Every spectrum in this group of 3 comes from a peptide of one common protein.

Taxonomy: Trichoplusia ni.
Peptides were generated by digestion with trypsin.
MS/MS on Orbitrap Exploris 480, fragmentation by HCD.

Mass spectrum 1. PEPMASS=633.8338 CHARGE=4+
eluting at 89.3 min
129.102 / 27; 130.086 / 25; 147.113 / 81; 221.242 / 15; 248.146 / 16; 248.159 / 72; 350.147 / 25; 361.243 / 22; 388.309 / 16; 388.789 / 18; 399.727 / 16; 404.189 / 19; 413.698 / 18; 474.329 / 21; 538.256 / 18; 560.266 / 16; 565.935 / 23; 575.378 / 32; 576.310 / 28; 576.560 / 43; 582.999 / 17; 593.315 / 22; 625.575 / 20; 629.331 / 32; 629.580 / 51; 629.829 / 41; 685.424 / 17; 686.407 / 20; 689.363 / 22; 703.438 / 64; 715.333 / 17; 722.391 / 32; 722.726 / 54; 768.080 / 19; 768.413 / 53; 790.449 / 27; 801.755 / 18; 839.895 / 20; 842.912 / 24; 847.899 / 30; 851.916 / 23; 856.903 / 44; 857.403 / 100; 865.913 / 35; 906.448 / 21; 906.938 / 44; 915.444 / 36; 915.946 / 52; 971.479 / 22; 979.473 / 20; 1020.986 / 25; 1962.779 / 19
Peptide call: ETHVRSDEFGRDLSTVQTLLTK, 0.99
Peaks accounted for: y(1)-H2O (129.102), y(1)-NH3 (130.086), y(1) (147.113), y(2) (248.159), b(3)-H2O (350.147), y(3) (361.243), b(7)-H2O++ (404.189), y(4) (474.329), y(5) (575.378), y(20)++++ (576.310), y(20)++++ isotope (576.560), p-H2O++++ (629.331), p-NH3++++ (629.580), p-NH3++++ isotope (629.829), y(6)-H2O (685.424), y(6)-NH3 (686.407), y(18)+++ (689.363), y(6) (703.438), b(12)++ (715.333), y(19)+++ (722.391), y(19)+++ isotope (722.726), y(20)+++ (768.080), y(21)+++ (801.755), b(15)-H2O++ (856.903), b(15)-NH3++ (857.403), b(15)++ (865.913), b(16)-H2O++ (906.448), b(16)-NH3++ (906.938), b(16)++ (915.444), b(16)++ isotope (915.946), b(17)++ (979.473), b(18)-H2O++ (1020.986)

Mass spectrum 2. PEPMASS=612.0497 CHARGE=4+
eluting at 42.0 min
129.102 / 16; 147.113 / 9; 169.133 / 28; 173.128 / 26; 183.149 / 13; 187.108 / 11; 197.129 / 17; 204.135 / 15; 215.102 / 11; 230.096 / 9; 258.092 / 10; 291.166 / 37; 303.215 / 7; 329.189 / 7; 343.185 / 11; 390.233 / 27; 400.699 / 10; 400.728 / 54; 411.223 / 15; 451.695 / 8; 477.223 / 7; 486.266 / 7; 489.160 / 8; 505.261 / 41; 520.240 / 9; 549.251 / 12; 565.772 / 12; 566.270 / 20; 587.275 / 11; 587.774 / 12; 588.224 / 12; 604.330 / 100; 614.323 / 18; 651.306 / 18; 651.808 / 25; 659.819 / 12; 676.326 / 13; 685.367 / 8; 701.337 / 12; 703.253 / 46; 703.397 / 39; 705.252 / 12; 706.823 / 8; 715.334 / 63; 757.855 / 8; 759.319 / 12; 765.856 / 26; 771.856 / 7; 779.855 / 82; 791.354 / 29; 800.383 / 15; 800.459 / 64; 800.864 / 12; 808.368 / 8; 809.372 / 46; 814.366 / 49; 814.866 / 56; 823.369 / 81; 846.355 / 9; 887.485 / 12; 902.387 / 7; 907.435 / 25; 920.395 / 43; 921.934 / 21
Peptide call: SLREQADGC[Carbamidomethyl]RQQESPVVDVSGK, 0.99
Peaks accounted for: y(1)-H2O (129.102), y(1) (147.113), internal PV-CO (169.133), a(2) (173.128), y(2)-NH3 (187.108), internal PV (197.129), y(2) (204.135), internal VD (215.102), y(3) (291.166), b(6)++ (343.185), y(4) (390.233), b(7)++ (400.699), y(8)++ (400.728), internal PVVD (411.223), b(12)+++ (477.223), b(4) (486.266), y(5) (505.261), b(13)+++ (520.240), b(14)+++ (549.251), b(10)++ (587.275), b(10)++ isotope (587.774), y(6) (604.330), b(5) (614.323), b(11)++ (651.306), b(11)++ isotope (651.808), b(6) (685.367), y(7) (703.397), b(12)-NH3++ (706.823), b(12)++ (715.334), b(13)++ (779.855), b(7) (800.383), y(8) (800.459), b(14)-H2O++ (814.366), b(14)-NH3++ (814.866), b(14)++ (823.369), y(9) (887.485), y(17)-H2O++ (907.435)

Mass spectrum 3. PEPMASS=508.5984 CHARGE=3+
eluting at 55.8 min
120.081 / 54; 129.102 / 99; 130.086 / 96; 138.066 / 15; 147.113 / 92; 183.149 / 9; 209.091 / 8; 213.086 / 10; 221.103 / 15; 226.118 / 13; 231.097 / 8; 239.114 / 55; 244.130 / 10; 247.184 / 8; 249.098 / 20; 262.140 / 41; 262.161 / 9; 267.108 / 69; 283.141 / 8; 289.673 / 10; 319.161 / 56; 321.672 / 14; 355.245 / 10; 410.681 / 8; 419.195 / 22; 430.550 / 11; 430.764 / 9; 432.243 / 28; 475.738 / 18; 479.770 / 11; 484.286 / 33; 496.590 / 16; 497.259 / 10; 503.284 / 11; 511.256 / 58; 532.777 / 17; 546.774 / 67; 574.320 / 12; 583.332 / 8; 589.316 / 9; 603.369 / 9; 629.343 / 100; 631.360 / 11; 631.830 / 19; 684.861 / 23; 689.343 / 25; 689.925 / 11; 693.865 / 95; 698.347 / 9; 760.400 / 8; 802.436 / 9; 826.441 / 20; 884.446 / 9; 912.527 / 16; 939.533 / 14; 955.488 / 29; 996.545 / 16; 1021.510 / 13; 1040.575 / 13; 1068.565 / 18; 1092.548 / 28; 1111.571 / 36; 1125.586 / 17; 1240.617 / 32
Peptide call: HEGLERDLAALGDK, 0.99
Peaks accounted for: y(1)-H2O (129.102), y(1)-NH3 (130.086), y(1) (147.113), a(2) (239.114), y(2)-H2O (244.130), b(2)-H2O (249.098), y(2) (262.140), b(2) (267.108), y(3) (319.161), b(7)-NH3++ (410.681), b(7)++ (419.195), y(4) (432.243), b(8)++ (475.738), y(9)++ (479.770), y(5) (503.284), b(9)++ (511.256), b(10)++ (546.774), y(6) (574.320), y(12)++ (629.343), b(12)++ (631.830), y(13)-H2O++ (684.861), b(13)++ (689.343), y(13)++ (693.865), y(8) (802.436), b(9) (1021.510), b(10) (1092.548)

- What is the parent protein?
  Spectrin alpha chain isoform X1 (LOC113494614, A0A7E5VKL6).